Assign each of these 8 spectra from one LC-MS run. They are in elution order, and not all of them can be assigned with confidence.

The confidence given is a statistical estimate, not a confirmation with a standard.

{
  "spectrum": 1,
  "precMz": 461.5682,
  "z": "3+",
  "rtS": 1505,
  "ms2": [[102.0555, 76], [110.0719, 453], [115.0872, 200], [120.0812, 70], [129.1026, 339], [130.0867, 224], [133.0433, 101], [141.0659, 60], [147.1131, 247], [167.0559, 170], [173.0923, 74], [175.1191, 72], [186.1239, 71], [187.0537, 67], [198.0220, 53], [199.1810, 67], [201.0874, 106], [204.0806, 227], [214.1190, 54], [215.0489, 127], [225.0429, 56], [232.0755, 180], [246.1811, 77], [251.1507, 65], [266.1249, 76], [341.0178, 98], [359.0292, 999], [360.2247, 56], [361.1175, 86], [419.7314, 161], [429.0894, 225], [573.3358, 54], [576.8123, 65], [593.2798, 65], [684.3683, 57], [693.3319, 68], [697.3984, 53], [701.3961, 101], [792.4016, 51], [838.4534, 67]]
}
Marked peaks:
Imm-E	102.0555
Imm-H	110.0719
y1-H2O	129.1026
y1-NH3	130.0867
Imm-C(cam)	133.0433
y1	147.1131
a2	204.0806
b2	232.0755
y2	246.1811
y3	360.2247
int C[+57.0215]AE	361.1175
y7^2+	419.7314
y5	573.3358
y6-NH3	684.3683
y6	701.3961
y7	838.4534
Putative IDs:
1. AC[+57.0215]AELHQNVNVK | 99%

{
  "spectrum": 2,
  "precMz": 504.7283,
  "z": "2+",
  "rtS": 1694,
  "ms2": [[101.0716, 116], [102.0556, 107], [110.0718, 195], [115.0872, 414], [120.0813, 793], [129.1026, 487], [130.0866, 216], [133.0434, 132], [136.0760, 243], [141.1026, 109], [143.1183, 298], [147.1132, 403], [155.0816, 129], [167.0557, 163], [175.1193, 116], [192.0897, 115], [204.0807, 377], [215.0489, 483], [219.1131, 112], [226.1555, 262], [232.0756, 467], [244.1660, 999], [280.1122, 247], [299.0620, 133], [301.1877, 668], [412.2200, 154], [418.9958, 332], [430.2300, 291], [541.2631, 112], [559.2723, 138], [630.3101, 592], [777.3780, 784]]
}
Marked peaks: -
Putative IDs: unassigned

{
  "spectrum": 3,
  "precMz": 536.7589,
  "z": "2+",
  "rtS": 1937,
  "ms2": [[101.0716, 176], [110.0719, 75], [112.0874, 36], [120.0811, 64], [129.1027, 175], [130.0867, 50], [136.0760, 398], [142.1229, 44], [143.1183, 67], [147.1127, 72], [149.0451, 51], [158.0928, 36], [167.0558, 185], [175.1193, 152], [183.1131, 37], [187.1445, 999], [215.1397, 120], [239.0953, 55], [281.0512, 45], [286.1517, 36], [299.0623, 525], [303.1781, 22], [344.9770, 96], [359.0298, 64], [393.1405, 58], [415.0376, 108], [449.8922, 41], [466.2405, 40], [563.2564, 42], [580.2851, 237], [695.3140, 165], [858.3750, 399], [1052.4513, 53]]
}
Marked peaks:
Imm-Q	101.0716
Imm-R-NH3	112.0874
Imm-Y	136.0760
y1-NH3	158.0928
y1	175.1193
a2	187.1445
b2	215.1397
y2-NH3	286.1517
y2	303.1781
int YDN	393.1405
y3	466.2405
y4-NH3	563.2564
y4	580.2851
y5	695.3140
y6	858.3750
Putative IDs:
1. TLYDNYQR | 99%
From protein: Amyloid beta A4 precursor protein-binding family B member 1-interacting protein (APBB1IP, F6WE40)

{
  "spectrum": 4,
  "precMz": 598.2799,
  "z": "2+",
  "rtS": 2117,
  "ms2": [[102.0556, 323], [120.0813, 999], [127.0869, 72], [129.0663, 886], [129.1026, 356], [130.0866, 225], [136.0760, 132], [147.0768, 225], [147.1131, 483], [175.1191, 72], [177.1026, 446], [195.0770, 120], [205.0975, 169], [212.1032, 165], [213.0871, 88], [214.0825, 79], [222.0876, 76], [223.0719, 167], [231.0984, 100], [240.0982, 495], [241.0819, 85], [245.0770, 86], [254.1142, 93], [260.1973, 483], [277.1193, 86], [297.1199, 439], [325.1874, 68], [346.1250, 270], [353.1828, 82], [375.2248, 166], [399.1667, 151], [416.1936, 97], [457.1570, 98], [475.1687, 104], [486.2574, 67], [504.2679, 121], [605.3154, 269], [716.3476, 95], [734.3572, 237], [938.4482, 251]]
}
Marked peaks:
a1	102.0556
Imm-F	120.0813
y1-H2O	129.1026
y1-NH3	130.0866
y1	147.1131
int GF-CO	177.1026
int GF	205.0975
int ET-H2O	213.0871
int ET	231.0984
b2-H2O	240.0982
b2-NH3	241.0819
int ED	245.0770
y2	260.1973
int FE	277.1193
b3-H2O	297.1199
int TED	346.1250
y3	375.2248
int ETED	475.1687
y4-H2O	486.2574
y4	504.2679
y5	605.3154
y6-H2O	716.3476
y6	734.3572
y8	938.4482
Putative IDs:
1. EQGFETEDIK | 99%

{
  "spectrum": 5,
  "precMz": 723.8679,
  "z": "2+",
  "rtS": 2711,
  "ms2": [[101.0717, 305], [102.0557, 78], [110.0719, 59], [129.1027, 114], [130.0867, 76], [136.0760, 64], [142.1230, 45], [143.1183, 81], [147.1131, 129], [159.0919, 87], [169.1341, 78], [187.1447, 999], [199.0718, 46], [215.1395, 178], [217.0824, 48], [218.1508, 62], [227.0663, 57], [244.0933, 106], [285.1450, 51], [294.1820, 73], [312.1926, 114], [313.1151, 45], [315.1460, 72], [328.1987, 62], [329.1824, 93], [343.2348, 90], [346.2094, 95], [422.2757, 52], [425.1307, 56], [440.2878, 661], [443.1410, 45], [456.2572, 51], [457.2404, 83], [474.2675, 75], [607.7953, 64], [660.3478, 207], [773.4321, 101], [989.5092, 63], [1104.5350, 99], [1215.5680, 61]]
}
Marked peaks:
Imm-Q	101.0717
Imm-E	102.0557
y1-H2O	129.1027
y1-NH3	130.0867
y1	147.1131
Imm-W	159.0919
a2	187.1447
int SE-H2O	199.0718
b2	215.1395
int SE	217.0824
y2	218.1508
int QD	244.0933
int WQ	315.1460
y3-H2O	328.1987
y3-NH3	329.1824
y3	346.2094
y4-H2O	456.2572
y4-NH3	457.2404
y4	474.2675
y10-H2O^2+	607.7953
y5	660.3478
y6	773.4321
y8	989.5092
y9	1104.5350
y10-NH3	1215.5680
Putative IDs:
1. TIQDSEIWQQAK | 99%

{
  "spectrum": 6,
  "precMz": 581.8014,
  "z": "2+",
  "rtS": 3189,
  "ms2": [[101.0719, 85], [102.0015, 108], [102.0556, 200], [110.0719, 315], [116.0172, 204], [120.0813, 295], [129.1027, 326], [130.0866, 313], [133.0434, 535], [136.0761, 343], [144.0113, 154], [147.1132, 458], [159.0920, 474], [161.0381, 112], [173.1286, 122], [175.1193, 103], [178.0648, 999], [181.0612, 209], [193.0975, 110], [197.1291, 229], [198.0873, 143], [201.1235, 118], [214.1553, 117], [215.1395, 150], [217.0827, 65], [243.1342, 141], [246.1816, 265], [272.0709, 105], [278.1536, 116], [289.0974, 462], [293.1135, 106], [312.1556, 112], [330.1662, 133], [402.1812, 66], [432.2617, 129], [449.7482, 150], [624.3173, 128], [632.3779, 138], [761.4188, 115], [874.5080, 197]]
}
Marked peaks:
Imm-Q	101.0719
Imm-E	102.0556
y1-H2O	129.1027
y1-NH3	130.0866
a1	133.0434
y1	147.1132
Imm-W	159.0920
y2	246.1816
b2-NH3	272.0709
b2	289.0974
int LES-H2O	312.1556
int LES	330.1662
b3	402.1812
y3	432.2617
y5	632.3779
y6	761.4188
y7	874.5080
Putative IDs:
1. C[+57.0215]QLESLWVK | 99%
From protein: Ribonuclease inhibitor (RNH1, A0A3Q2GW51)

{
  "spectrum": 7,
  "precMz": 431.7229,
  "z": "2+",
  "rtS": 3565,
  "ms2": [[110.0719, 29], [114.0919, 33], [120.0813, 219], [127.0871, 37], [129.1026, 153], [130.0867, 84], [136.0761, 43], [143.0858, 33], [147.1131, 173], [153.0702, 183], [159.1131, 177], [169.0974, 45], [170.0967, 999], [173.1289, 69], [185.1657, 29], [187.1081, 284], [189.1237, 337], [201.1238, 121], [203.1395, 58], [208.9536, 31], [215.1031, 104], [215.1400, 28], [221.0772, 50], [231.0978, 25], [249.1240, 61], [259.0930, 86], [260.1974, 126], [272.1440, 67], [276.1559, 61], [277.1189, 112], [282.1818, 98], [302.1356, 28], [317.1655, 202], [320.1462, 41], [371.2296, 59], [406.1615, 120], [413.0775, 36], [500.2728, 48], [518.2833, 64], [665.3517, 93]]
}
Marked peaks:
y1-H2O	129.1026
y1-NH3	130.0867
y1	147.1131
y2	260.1974
a3	317.1655
y3-H2O	371.2296
y4-H2O	500.2728
y4	518.2833
Putative IDs:
1. LC[+57.0215]AEEIK | 95%
From protein: Ras homolog family member U (RHOU, F7BU65)

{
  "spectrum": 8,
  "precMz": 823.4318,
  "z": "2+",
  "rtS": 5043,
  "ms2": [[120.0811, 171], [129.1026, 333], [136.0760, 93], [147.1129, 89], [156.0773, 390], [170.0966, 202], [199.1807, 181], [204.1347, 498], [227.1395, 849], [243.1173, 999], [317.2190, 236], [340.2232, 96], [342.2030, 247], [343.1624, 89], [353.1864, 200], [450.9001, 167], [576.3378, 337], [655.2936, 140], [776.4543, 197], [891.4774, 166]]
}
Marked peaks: -
Putative IDs: no confident match

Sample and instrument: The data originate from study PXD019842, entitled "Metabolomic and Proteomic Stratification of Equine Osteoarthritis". organism=Equus caballus. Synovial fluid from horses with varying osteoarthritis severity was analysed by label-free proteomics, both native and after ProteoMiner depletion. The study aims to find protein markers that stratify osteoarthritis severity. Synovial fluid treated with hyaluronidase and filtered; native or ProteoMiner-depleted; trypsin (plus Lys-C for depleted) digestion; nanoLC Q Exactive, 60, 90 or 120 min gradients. Conditions of this sample: material: synovial fluid; extract: ProteoMiner depleted. Peptides were generated by digestion with trypsin. Run on Q Exactive.